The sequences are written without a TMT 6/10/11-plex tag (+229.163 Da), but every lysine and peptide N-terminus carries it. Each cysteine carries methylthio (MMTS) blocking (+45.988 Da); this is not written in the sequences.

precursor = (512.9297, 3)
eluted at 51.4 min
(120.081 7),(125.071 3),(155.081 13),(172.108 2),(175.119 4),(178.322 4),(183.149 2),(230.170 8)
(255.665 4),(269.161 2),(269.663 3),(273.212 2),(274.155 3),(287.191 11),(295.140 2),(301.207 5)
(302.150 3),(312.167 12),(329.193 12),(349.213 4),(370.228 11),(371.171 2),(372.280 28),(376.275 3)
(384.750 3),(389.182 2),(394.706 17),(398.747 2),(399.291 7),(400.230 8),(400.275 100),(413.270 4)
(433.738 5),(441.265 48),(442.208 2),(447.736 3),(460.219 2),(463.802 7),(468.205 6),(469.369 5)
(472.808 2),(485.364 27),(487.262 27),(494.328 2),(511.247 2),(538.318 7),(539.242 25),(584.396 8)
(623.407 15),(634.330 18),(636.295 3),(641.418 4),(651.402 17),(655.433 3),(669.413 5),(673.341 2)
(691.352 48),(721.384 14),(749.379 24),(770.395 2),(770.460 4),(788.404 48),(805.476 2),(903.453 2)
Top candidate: AS(+79.97)APLPGFSAPGR
P(correct): 99%
Formula: C63[13C]4H107N17[15N]O21P; Matched intensity: 59%; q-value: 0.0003; Protein match: Heat shock protein beta-6 (Hspb6, Q5EBG6); Residues the ladder does not order: P11-G12
Labelled peaks:
| m/z | ion |
|---|---|
| 120.08 | F immonium |
| 155.08 | internal-PG |
| 175.12 | y1 |
| 230.17 | tag ion |
| 273.21 | a1 |
| 301.21 | b1 |
| 302.15 | internal-PGF |
| 312.17 | y3-NH3 |
| 329.19 | y3 |
| 370.23 | b2-H3PO4 |
| 389.18 | internal-PGFS |
| 394.71 | y8++ |
| 400.23 | y4 |
| 441.27 | b3-H3PO4 |
| 460.22 | internal-PGFSA |
| 468.21 | b2 |
| 487.26 | y5 |
| 511.25 | a3 |
| 538.32 | b4-H3PO4 |
| 539.24 | b3 |
| 634.33 | y6 |
| 636.30 | b4 |
| 651.40 | b5-H3PO4 |
| 673.34 | y7-H2O |
| 691.35 | y7 |
| 721.38 | a5 |
| 749.38 | b5 |
| 770.40 | y8-H2O |
| 788.40 | y8 |
| 805.48 | b7-H3PO4 |
| 903.45 | b7 |

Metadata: Sample: Mus musculus. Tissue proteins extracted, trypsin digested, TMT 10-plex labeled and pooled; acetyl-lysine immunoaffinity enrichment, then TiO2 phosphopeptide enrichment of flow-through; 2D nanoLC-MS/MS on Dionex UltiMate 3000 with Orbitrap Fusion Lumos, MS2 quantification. Sample details: strain: C57BL/6J; material: quadriceps muscle; extract: TiO2 phosphopeptide enrichment (acetyl-lysine flow-through); sex: female; mixed groups: young, aged, aged + Corylin, pooled reference. The protein sample was treated with trypsin for digestion. MS instrument: Orbitrap Fusion Lumos.